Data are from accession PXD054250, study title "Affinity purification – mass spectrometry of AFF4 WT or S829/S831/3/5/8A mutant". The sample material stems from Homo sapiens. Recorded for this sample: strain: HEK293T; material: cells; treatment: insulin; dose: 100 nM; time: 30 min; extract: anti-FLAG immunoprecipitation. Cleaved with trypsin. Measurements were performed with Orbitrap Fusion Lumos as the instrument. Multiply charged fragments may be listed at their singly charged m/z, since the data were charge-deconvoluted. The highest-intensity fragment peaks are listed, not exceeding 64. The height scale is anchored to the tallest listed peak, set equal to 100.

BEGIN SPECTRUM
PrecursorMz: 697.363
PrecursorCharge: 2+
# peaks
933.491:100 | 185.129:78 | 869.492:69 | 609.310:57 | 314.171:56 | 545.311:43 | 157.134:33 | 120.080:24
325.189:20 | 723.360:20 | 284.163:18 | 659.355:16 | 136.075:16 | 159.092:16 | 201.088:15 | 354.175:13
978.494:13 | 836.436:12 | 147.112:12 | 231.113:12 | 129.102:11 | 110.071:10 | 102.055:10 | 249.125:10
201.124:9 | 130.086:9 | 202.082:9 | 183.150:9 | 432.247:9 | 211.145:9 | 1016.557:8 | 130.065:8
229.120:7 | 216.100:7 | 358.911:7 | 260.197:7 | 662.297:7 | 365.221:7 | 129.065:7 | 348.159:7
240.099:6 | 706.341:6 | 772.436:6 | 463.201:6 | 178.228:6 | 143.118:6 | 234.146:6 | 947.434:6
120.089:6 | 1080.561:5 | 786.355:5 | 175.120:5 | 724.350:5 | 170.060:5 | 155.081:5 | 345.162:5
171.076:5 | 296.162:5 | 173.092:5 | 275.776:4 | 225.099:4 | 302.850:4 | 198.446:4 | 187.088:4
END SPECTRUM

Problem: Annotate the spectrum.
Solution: 933.491 -> y8; 185.129 -> b2; 869.492 -> y8-CH4SO; 609.310 -> y5; 314.171 -> b3; 545.311 -> y5-CH4SO; 157.134 -> a2; 120.080 -> imm F; 325.189 -> internal-PLN; 723.360 -> y6; 659.355 -> y6-CH4SO; 201.088 -> internal-AE; 836.436 -> y7; 147.112 -> y1; 129.102 -> y1-H2O; 102.055 -> imm E; 201.124 -> y2-NH3; 130.086 -> y1-NH3; 183.150 -> internal-PL-CO; 211.145 -> internal-PL; 1016.557 -> y9-CH4SO; 365.221 -> y3; 348.159 -> internal-AEF; 772.436 -> y7-CH4SO; 463.201 -> internal-PM(ox)FA; 1080.561 -> y9; 296.162 -> b3-H2O; 173.092 -> internal-AE-CO

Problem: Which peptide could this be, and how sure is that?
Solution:
* IAEFPLNPM(ox)FAK - 99%

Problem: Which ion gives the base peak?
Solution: m/z 933.491 is due to y8, that is, the last 8 residues (PLNPMFAK), charge 1+.

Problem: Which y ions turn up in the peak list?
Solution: y1, y3, y5, y6, y7, y8 and y9.

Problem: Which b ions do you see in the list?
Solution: b2 and b3.